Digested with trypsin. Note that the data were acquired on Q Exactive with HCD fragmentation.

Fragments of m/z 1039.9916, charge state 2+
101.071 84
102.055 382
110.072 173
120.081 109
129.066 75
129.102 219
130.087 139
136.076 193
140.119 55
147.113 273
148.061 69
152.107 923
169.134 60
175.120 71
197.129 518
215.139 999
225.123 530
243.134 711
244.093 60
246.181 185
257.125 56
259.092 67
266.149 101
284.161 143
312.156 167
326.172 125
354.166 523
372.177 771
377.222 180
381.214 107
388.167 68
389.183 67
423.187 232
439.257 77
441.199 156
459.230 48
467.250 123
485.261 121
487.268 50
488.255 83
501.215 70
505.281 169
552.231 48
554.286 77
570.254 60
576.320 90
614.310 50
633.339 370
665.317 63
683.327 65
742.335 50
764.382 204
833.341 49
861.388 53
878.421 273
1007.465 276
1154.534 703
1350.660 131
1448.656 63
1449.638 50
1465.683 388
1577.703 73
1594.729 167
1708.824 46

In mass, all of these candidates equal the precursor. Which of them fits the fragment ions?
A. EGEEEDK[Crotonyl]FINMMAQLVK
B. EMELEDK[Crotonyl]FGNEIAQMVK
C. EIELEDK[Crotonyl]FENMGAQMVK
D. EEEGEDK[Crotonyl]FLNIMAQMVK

Answer C: EIELEDK[Crotonyl]FENMGAQMVK.

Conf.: 0.99
Interpreted peaks: 147.113 y1 | 246.181 y2 | 377.222 y3 | 505.281 y4 | 576.320 y5 | 633.339 y6 | 764.382 y7 | 878.421 y8 | 1007.465 y9 | 1154.534 y10 | 1350.660 y11 | 1465.683 y12 | 1594.729 y13 | 243.134 b2 | 372.177 b3 | 485.261 b4 | 614.310 b5 | 129.102 y1-H2O | 130.087 y1-NH3 | 487.268 y4-H2O | 488.255 y4-NH3 | 1448.656 y12-NH3 | 1577.703 y13-NH3 | 225.123 b2-H2O | 354.166 b3-H2O | 467.250 b4-H2O | 102.055 a1 | 215.139 a2 | 129.066 GA internal | 244.093 EN internal | 257.125 GAQ internal | 284.161 DK[Crotonyl]-CO internal | 312.156 DK[Crotonyl] internal | 388.167 MGAQ internal | 423.187 EDK[Crotonyl]-H2O internal | 441.199 EDK[Crotonyl] internal | 554.286 LEDK[Crotonyl] internal | 101.071 imm(Q) | 120.081 imm(F)